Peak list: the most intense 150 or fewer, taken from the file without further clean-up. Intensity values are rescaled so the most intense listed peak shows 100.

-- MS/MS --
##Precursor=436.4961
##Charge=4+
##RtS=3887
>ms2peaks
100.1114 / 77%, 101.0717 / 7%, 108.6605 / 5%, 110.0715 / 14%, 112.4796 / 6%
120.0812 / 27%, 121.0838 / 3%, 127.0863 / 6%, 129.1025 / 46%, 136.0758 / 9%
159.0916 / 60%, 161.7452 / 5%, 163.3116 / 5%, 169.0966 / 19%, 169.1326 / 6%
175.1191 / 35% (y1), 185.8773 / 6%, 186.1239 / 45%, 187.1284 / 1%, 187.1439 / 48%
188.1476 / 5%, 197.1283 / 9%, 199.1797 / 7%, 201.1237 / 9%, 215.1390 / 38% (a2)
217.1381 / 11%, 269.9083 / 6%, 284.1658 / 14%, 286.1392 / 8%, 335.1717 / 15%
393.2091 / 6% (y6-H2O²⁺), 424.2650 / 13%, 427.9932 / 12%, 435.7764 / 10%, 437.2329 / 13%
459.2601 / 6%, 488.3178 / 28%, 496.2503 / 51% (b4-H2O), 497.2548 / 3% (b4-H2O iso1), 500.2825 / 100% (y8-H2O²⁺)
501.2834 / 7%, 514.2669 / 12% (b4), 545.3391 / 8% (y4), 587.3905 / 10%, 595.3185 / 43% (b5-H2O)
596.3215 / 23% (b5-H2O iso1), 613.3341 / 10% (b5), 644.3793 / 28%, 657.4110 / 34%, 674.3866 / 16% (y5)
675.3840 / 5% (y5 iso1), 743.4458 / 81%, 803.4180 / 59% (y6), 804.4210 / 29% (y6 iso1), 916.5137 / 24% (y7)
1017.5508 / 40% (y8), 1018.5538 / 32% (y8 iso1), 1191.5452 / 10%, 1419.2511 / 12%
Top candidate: EIRDVLTLEELKER (prob. 99%)
PTMs: none | Theoretical neutral mass: 1741.9574 Da | Mass error: -1.2 ppm | Share of listed intensity explained: 42% | Backbone bonds with an ion: 8 of 13 | Protein: Dynein, axonemal, heavy chain 3, isoform D (Dnah3, Q9VZ77) | Organism: Drosophila melanogaster | Measured neutral mass: 1741.955 Da | Order not fixed by the main ion series: E1-D4, L11-E13

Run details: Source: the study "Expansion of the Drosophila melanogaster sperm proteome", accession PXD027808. The sample under study is from Drosophila melanogaster. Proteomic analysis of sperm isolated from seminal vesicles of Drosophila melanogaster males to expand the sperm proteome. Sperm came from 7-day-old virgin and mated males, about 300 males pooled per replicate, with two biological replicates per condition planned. Experimental condition: strain: w1118; material: sperm from seminal vesicles; time: 7 days old; medium: cornmeal medium. Proteins were digested with trypsin. The data come from Q Exactive.